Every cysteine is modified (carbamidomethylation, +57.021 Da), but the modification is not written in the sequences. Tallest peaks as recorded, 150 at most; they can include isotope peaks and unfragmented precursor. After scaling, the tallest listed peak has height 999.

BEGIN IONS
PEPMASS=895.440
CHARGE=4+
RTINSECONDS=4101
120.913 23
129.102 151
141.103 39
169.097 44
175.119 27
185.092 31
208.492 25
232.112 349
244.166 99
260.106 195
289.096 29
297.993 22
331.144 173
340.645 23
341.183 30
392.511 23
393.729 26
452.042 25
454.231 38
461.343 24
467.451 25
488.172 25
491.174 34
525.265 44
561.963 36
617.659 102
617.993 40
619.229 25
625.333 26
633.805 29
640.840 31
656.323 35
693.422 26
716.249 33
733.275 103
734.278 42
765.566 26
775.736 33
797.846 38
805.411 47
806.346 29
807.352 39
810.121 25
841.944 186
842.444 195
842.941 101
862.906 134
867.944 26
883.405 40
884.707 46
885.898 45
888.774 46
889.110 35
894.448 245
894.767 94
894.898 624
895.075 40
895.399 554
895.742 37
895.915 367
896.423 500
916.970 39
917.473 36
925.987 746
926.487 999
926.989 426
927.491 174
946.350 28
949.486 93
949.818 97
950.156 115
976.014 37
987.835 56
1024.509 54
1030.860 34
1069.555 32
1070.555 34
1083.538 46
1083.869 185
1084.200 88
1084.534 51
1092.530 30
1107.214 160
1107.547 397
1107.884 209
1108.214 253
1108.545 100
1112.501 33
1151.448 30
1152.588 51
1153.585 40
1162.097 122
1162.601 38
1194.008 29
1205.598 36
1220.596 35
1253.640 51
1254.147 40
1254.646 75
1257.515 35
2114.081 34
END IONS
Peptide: CVACQNPDKPSPSTSVPAPASFKFGTSETSKAPK (prob. 90%)
PTMs: only the fixed ones
Molecular formula: C154H244N42O52S2
Matched intensity: 57%
Bonds covered: 12 of 33
Observed mass: 3577.731 Da
Residues whose order the peaks leave open: C1-V2, P7-K9, P10-S13, T14-V16, P17-A18, P19-F22, F24-A32, P33-K34
Interpreted peaks: 244.17 (y2), 1152.59 (y11), 640.84 (y12(2+)), 841.94 (y16(2+)), 925.99 (y18(2+)), 617.66 (y18(3+)), 1069.56 (y21(2+)), 1253.64 (y25(2+)), 949.49 (y28(3+)), 1083.54 (y31(3+)), 1107.21 (y32(3+)), 260.11 (b2), 331.14 (b3), 491.17 (b4), 619.23 (b5), 733.28 (b6), 129.10 (y1-H2O), 916.97 (y18-H2O(2+)), 716.25 (b6-NH3), 806.35 (b15-H2O(2+)), 232.11 (a2), 141.10 (internal PA-CO), 169.10 (internal PA), 185.09 (internal PS), 289.10 (internal CQ), 341.18 (internal PDK), 525.27 (internal PDKPS), 617.99 (y18(3+) M+1), 734.28 (b6 M+1), 842.44 (y16(2+) M+1), 842.94 (y16(2+) M+2), 917.47 (y18-H2O(2+) M+1), 926.49 (y18(2+) M+1), 926.99 (y18(2+) M+2), 927.49 (y18(2+) M+3), 949.82 (y28(3+) M+1), 950.16 (y28(3+) M+2), 1107.55 (y32(3+) M+1), 1107.88 (y32(3+) M+2), 1108.21 (y32(3+) M+3), 1153.59 (y11 M+1), 1254.15 (y25(2+) M+1), 1254.65 (y25(2+) M+2)

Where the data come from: Sample organism: Homo sapiens. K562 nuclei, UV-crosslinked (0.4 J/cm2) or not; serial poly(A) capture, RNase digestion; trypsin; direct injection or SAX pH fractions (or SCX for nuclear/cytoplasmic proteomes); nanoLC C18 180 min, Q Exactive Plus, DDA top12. The sample: strain: K562; material: nuclear fraction; extract: total protein; method: nanoLC-MS/MS Q Exactive Plus, data-dependent. The digest was prepared with trypsin. Peptide fragmentation: HCD.